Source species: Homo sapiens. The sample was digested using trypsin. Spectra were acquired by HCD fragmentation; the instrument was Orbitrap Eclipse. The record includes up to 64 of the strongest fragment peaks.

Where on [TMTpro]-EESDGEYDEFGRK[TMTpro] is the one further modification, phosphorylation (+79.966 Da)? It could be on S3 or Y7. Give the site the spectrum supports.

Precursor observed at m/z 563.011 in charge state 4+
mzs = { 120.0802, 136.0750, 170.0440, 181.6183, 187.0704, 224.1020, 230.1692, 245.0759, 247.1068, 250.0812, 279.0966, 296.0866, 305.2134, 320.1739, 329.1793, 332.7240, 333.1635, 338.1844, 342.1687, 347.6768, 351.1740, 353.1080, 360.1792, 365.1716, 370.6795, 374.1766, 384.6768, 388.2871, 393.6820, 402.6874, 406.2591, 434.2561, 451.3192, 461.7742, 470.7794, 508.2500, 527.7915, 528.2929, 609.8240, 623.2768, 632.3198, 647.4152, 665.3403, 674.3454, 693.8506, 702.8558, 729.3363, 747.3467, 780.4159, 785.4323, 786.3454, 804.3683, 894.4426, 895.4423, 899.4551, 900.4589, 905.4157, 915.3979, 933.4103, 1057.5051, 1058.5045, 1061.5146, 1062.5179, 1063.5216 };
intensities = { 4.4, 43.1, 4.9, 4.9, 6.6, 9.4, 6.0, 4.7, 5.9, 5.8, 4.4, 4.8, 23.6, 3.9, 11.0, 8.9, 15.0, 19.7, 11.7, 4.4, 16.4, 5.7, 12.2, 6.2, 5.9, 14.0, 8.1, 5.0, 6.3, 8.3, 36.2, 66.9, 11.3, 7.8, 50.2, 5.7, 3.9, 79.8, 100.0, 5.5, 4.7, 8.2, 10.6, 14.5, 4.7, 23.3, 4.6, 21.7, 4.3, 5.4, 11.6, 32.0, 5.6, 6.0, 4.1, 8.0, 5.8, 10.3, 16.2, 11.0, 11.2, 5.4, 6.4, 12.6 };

The modification sits at S3, so the peptide is [TMTpro]-EES[Phospho]DGEYDEFGRK[TMTpro]. Placement on S3 fits y7^2 at 609.8240, y8^2 at 674.3454 and y9^2 at 702.8558; placement on Y7 does not.

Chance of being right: 0.99
Peaks accounted for: y7^2 at 609.8240, y6^2 at 528.2929, b1 at 434.2561, y5^2 at 470.7794, imm Y at 136.0750, y4^2 at 406.2591, b5-H3PO4 at 804.3683, whole tag at 305.2134, y9^2 at 702.8558, b4-H3PO4 at 747.3467, b6-H3PO4 at 933.4103, y8^2 at 674.3454, y1 at 451.3192, y8-H2O^2 at 665.3403, y3^2 at 332.7240, y3-NH3 at 647.4152, y5-H2O^2 at 461.7742, int(GE) at 187.0704, y9-H2O^2 at 693.8506, b3-H3PO4 at 632.3198, int(DE) at 245.0759, imm F at 120.0802, int(YD) at 279.0966